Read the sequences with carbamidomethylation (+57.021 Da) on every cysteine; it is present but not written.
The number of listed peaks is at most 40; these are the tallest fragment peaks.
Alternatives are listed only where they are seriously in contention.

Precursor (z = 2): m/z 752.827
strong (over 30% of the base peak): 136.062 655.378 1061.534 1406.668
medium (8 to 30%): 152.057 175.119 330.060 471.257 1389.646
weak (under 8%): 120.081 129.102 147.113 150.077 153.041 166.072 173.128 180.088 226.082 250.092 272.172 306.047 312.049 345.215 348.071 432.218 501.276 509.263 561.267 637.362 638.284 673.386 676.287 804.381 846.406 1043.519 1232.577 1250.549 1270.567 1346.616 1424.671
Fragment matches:
175.119  y1 +R
432.218  y3 +QE
561.267  y4 +E
676.287  y5 +D
804.381  y6 +K
1061.534  y8 +TR
1043.519  y8-H2O
846.406  b7-H3PO4
501.276  DTRK internal
120.081  imm(F)
Hits: {"FT[+79.9663]DTRKDEQER": "fairly confident, 95%"}
PTMs: phosphorylation on T2
Monoisotopic mass: 1503.6355 Da
Cleavages seen: 6 of 10
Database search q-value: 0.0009
Protein: Elongation factor 2 (Eef2, P58252)
Residues: 56-66
Precursor neutral mass: 1503.639 Da
Residues the ladder does not order: F1-D3, T4-R5, Q9-E10

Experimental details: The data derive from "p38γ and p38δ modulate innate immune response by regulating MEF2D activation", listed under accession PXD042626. This sample is of Mus musculus origin. Proteolytic enzyme: trypsin. MS/MS acquired on Q Exactive HF.